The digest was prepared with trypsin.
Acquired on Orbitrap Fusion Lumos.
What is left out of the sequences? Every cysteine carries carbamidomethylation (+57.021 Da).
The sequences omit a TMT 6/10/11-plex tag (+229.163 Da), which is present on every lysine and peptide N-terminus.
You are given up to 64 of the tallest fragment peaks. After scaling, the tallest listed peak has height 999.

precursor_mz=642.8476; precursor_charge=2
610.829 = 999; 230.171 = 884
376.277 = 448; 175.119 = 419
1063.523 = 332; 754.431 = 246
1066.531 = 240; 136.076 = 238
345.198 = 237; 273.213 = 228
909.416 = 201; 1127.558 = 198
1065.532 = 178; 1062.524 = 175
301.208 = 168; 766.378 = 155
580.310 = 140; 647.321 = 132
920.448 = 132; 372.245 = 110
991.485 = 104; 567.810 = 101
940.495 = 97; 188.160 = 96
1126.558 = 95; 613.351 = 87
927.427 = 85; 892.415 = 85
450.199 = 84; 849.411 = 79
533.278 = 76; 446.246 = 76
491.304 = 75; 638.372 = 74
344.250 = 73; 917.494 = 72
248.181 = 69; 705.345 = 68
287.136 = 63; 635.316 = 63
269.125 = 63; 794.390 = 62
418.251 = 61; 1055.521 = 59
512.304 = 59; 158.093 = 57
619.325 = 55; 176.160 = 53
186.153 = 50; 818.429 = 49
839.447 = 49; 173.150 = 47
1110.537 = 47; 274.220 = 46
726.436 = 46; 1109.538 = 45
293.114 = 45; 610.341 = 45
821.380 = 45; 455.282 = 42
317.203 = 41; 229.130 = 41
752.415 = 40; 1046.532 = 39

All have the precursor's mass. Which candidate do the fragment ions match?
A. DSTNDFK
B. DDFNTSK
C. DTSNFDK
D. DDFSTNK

Answer: C, DTSNFDK.

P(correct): 99%
Fragment annotation:
mz,ion
230.171,tag ion
376.277,y1
345.198,b1
909.416,b6
647.321,b4
940.495,y6
533.278,b3
446.246,b2
491.304,y2
638.372,y3
794.390,b5
418.251,a2
619.325,a4
839.447,y5
317.203,a1
752.415,y4
Further peaks fit a co-eluting peptide: AAM[Oxidation]GELYER, charge 2, m/z 642.83; its peaks: y1 175.119, b2 372.245, y4 580.310, b5 705.345, y6 766.378, b6 818.429, b8 1110.537